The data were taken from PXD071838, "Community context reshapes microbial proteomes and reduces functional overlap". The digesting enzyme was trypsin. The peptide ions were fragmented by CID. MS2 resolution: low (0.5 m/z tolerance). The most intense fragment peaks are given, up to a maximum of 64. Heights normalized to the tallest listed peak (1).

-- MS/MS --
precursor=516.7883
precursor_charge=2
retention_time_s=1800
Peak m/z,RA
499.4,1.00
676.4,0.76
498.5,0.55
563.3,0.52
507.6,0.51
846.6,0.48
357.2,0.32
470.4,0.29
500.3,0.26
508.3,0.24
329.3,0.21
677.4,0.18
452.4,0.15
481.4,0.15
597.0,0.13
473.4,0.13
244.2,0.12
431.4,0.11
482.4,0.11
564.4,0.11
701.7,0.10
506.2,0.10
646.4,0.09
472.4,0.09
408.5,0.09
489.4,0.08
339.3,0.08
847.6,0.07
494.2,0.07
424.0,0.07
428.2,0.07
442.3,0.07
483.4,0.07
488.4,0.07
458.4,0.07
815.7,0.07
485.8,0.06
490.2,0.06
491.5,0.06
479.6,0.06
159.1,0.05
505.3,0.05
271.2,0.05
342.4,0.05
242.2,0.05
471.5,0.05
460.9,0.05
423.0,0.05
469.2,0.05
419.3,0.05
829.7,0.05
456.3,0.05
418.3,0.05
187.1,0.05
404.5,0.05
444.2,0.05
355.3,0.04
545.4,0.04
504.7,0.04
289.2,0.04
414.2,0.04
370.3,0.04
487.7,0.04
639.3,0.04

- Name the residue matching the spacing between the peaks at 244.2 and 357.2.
  The separation is 113.0, consistent with leucine or isoleucine (L/I) at residue mass 113.1.

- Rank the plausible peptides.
  1. SVGIIGSSGAGK 0.99

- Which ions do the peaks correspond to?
  * 159.1 = a2
* 244.2 = b3
* 329.3 = a4
* 339.3 = b4-H2O
* 357.2 = b4
* 419.3 = y5
* 442.3 = a5
* 452.4 = b5-H2O
* 470.4 = b5
* 471.5 = b5 M+1
* 473.4 = y11++
* 488.4 = y6-H2O
* 489.4 = y6-NH3
* 506.2 = y6
* 507.6 = precursor-H2O++
* 545.4 = y7-H2O
* 563.3 = y7
* 564.4 = y7 M+1
* 676.4 = y8
* 677.4 = y8 M+1
* 701.7 = b8
* 846.6 = y10
* 847.6 = y10 M+1

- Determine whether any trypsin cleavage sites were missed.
  No site was missed.

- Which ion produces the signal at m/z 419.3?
  The identity of the m/z 419.3 peak is y5: the last 5 residues (SGAGK), charge 1+.